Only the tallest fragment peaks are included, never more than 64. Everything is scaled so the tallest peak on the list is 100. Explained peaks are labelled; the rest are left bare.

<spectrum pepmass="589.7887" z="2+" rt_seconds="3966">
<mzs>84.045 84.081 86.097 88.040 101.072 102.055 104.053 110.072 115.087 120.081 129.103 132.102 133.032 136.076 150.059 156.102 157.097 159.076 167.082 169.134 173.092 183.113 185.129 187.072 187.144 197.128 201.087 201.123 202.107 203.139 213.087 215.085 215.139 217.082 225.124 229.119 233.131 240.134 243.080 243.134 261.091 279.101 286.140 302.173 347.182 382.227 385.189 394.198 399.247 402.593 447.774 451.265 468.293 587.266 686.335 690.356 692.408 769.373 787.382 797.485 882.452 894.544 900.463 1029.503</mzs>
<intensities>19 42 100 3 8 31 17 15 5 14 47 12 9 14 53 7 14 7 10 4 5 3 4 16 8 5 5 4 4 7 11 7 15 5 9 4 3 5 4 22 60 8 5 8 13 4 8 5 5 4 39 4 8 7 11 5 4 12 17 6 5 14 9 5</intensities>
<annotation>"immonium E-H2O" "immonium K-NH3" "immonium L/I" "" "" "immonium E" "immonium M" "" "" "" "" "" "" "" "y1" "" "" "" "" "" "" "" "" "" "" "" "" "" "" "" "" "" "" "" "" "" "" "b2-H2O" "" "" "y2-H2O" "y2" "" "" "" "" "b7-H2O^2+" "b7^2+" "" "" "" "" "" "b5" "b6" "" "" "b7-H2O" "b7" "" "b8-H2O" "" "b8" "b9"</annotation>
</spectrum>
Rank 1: KEEEAVTIEM (0.99)
Modified residues: none
Elemental formula: C49H83N11O20S
Theoretical neutral mass: 1177.5537 Da
Precursor mass error: +7.8 ppm
Explained intensity: 49%
Backbone bonds with an ion: 5 of 9
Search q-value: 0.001
Protein's organism: Homo sapiens
Stretches of unproven order: K1-A5

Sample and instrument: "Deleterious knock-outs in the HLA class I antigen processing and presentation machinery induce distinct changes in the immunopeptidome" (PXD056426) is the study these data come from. Species: Homo sapiens. The sample: strain: HAP1; material: cultured cells; extract: HLA class I immunopeptides (W6/32 immunoprecipitation). Sample preparation did not include digestion with a protease. Fragmentation: HCD; instrument: Q Exactive HF.